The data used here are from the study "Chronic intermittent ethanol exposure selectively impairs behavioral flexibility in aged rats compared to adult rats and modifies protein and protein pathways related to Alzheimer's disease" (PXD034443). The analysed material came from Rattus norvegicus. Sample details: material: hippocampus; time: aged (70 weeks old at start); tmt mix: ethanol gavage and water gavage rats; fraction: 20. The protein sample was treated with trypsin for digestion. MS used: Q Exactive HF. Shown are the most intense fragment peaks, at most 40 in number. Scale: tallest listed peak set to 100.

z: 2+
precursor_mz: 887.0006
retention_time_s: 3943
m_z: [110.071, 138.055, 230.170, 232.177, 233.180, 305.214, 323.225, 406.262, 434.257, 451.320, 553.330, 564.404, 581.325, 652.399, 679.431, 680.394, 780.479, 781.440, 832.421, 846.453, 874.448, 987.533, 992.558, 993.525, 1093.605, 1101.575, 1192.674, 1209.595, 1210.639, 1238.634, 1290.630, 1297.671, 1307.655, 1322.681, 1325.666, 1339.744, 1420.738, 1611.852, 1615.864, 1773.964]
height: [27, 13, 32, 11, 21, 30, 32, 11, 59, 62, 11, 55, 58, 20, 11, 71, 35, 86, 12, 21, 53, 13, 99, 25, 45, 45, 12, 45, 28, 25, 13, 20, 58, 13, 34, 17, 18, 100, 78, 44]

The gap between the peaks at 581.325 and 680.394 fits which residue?
The interval measures 99.069 and matches valine (V), residue mass 99.068.

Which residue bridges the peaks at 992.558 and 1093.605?
gap=101.047; residue=threonine (T); residue mass=101.048

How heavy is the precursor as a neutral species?
Neutral mass = 2 × (m/z − 1.00728) = 1771.987 Da.

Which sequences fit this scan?
[+304.2071]-EFVTPDTDIK[+304.2071]
Confidence: 0.99

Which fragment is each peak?
* 992.558 = y6
* 781.440 = b4
* 680.394 = b3
* 451.320 = y1
* 434.257 = b1
* 581.325 = b2
* 564.404 = y2
* 1093.605 = y7
* 1209.595 = b8
* 780.479 = y4
* 305.214 = cleaved tag
* 993.525 = b6
* 652.399 = a3
* 1339.744 = y9
* 1322.681 = b9
* 1192.674 = y8
* 406.262 = a1
* 679.431 = y3
* 553.330 = a2

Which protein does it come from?
NCK associated protein 1 like (Nckap1l, A0ABK0L3V1), residues 945 to 954.

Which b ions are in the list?
b1, b2, b3, b4, b6, b8 and b9.

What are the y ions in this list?
y1, y2, y3, y4, y6, y7, y8 and y9.

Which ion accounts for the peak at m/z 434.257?
The m/z 434.257 peak is b1, meaning the first residue (E), charge 1+.